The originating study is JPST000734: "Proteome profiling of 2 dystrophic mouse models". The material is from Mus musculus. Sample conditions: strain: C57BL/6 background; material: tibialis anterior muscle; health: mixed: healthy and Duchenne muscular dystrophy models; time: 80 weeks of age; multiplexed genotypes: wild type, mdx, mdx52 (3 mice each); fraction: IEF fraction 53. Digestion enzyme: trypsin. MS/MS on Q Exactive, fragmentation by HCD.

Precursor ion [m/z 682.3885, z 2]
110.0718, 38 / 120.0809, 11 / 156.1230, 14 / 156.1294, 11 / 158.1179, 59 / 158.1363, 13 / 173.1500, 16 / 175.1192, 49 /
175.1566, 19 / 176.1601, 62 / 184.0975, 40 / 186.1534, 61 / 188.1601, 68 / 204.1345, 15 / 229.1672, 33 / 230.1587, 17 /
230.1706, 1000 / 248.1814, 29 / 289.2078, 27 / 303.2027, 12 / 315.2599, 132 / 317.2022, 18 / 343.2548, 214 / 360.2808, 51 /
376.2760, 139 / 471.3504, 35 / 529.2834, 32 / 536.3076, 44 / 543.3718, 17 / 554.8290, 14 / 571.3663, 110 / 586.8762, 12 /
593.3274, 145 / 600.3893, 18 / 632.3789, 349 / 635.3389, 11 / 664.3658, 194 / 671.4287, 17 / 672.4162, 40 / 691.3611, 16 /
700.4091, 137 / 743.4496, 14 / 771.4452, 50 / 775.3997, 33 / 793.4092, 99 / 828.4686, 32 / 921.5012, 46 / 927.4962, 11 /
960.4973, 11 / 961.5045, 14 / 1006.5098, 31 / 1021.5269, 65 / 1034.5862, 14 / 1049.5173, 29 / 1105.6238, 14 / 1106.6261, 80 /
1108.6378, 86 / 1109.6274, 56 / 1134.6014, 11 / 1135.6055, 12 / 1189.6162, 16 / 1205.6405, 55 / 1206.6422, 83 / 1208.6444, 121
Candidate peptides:
* [+229.1629]-LK[+100.0160]EAGC[+57.0215]K[+229.1629], probability 0.90
Modifications: a TMT 6/10/11-plex tag on the N-terminus, succinylation on K2, carbamidomethylation on C6 and a TMT 6/10/11-plex tag on K7
Theoretical neutral mass: 1362.7583 Da
Precursor mass error: +3.1 ppm
Explained intensity: 57%
Bond coverage: 6 of 6
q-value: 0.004
Species: Mus musculus
Fragment ions: 230.17 [whole tag], 315.26 [a1], 343.25 [b1], 376.28 [y1], 536.31 [y2], 543.37 [a2], 571.37 [b2], 593.33 [y3], 664.37 [y4], 672.42 [a3], 700.41 [b3], 743.45 [a4], 771.45 [b4], 775.40 [y5-H2O], 793.41 [y5], 828.47 [b5], 1021.53 [y6]